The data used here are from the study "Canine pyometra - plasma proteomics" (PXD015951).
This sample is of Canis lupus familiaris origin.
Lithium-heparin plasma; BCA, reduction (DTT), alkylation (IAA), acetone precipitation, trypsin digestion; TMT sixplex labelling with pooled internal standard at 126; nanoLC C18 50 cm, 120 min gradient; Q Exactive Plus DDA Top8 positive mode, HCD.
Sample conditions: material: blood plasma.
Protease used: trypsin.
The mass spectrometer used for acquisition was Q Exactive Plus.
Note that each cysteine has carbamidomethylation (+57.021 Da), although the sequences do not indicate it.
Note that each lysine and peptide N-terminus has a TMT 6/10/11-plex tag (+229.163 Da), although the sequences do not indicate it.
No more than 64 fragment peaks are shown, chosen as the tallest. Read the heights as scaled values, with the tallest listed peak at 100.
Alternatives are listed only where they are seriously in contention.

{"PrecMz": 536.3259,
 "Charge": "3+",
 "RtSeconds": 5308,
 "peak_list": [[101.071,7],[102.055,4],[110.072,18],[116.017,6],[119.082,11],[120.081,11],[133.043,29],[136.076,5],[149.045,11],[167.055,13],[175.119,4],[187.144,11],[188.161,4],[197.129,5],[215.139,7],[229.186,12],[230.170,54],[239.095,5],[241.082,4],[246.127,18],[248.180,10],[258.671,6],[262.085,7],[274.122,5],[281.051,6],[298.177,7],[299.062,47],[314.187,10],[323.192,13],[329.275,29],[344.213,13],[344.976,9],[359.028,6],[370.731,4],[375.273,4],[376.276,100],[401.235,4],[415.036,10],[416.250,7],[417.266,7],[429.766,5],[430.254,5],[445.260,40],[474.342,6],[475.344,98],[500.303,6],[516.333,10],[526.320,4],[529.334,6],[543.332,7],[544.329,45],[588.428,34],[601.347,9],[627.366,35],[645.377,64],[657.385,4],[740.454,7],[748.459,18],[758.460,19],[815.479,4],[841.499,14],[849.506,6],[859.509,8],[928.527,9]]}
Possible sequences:
- NTVTLTCLVK (99%)
Modifications: only the fixed ones
Elemental formula: C65[13C]8H129N15[15N]2O20S
Precursor error: +1.8 ppm
Share of listed intensity explained: 66%
Bonds covered: 9 of 9
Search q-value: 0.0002
Measured neutral mass: 1605.956 Da
Residues whose order the peaks leave open: none
Peak assignments: y1 (376.276), y2 (475.344), y3 (588.428), y4 (748.459), y5 (849.506), b1 (344.213), b2 (445.260), b3 (544.329), b4 (645.377), b5 (758.460), b6 (859.509), y5-H2O²⁺ (416.250), b3-H2O (526.320), b4-H2O (627.366), b5-H2O (740.454), b6-H2O (841.499), a2 (417.266), a3 (516.333), internal-TL-CO (187.144), internal-TL-H2O (197.129), internal-TL (215.139), internal-CL-CO (246.127), internal-TC (262.085), internal-CL (274.122), immonium C(cam) (133.043), tag ion (230.170)